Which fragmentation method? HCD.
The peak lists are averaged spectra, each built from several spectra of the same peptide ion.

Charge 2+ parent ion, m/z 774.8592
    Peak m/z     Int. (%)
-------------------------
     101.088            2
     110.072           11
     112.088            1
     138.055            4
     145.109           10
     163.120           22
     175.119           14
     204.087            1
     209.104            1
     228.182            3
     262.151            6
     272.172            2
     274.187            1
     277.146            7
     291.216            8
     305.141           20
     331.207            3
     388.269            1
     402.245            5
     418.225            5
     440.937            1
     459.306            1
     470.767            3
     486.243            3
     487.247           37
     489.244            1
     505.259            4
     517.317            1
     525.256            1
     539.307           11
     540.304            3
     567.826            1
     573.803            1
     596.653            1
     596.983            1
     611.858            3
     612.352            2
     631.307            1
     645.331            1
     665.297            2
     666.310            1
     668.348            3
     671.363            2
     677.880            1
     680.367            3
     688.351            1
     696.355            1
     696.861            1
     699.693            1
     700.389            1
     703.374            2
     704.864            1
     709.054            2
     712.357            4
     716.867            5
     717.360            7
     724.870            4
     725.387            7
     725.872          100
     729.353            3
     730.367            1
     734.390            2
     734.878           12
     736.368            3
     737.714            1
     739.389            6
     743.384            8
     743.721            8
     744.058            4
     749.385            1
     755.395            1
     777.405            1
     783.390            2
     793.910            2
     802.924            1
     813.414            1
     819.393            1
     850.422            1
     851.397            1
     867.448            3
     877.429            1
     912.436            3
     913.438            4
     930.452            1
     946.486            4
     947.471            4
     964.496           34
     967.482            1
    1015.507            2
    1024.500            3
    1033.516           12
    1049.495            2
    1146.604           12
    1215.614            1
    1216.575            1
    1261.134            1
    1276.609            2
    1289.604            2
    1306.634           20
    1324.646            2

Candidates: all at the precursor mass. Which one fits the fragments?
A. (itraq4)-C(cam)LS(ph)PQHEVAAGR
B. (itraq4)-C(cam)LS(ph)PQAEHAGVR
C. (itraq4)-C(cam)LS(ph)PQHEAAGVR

Candidate B. Series b and y, matched ions: 6 for A, 11 for B and 9 for C.

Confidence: very high, 99%
Explained peaks: 725.872 prec-H3PO4 2+, 487.247 b3-H3PO4, 964.496 y9, 305.141 b1, 175.119 y1, 1033.516 y10-H3PO4, 1146.604 y11-H3PO4, 539.307 y5, 110.072 immonium H, 145.109 whole tag, 277.146 a1, 739.389 y7, 402.245 y4, 418.225 b2, 712.357 b5-H3PO4, 946.486 y9-H2O, 947.471 y9-NH3, 913.438 b7-H3PO4 iso1, 668.348 y6, 867.448 y8, 912.436 b7-H3PO4, 331.207 y3, 540.304 y5 iso1, 783.390 b6-H3PO4, 1049.495 b8-H3PO4, 112.088 immonium R-NH3, 274.187 y2, 209.104 int HA, 525.256 b8-H3PO4 2+, 573.803 y11-H3PO4 2+, 850.422 y8-NH3